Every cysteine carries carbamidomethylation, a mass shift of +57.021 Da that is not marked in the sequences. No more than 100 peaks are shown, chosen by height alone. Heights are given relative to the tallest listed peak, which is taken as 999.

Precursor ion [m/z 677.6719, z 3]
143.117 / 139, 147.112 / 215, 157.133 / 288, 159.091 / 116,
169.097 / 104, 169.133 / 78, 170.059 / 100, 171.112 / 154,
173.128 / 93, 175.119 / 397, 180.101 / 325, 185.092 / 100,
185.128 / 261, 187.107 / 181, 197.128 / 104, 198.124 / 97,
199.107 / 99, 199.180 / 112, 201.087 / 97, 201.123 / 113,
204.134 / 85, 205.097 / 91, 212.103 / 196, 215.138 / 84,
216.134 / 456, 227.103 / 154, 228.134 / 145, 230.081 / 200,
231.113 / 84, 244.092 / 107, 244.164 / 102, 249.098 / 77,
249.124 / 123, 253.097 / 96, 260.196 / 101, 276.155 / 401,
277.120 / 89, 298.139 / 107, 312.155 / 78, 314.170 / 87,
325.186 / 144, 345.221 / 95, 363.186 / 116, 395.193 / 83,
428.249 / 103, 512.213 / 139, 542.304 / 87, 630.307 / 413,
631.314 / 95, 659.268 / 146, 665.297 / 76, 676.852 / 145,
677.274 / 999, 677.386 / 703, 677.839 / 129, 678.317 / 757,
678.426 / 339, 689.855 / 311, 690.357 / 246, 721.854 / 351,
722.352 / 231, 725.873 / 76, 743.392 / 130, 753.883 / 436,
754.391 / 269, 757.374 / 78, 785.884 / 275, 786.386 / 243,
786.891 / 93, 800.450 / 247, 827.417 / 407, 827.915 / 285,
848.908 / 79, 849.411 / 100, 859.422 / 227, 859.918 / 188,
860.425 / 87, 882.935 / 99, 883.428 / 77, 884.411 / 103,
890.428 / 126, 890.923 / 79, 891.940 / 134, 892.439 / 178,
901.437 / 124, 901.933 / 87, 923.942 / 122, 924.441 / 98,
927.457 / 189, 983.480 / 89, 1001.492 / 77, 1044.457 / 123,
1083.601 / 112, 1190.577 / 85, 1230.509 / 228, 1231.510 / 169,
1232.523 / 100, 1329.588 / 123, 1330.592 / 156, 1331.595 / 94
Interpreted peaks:
y1 +R 175.119
y12 2+ 721.854
y13 2+ +A 757.374
y14 2+ +G 785.884
y15 2+ +F 859.422
y16 2+ +E 923.942
b2 +LA 185.128
b3 +E 314.170
y12-CH4SO 2+ 689.855
y14-CH4SO 2+ 753.883
y15-CH4SO 2+ 827.417
y16-CH4SO 2+ 891.940
b9-CH4SO 883.428
a2 157.133
y12-CH4SO 2+ M+1 690.357
y12 2+ M+1 722.352
y14-CH4SO 2+ M+1 754.391
y14 2+ M+1 786.386
y14 2+ M+2 786.891
y15-CH4SO 2+ M+1 827.915
y15 2+ M+1 859.918
y15 2+ M+2 860.425
y16-CH4SO 2+ M+1 892.439
y16 2+ M+1 924.441
Possible identities:
- LAEFGAPNM[Oxidation]GPREELIDR, very likely, 90%
Mods: oxidation on M9
Theoretical neutral mass: 2029.9891 Da
Share of listed intensity explained: 30%
Cleavages seen: 6 of 17
Taxon: Danio rerio

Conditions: The biological material was derived from Danio rerio. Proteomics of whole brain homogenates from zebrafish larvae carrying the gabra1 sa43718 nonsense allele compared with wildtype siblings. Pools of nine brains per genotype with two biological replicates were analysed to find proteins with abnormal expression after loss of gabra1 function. Sample details: material: whole brain homogenate. Peptides were generated by digestion with trypsin. Data acquired on Q Exactive.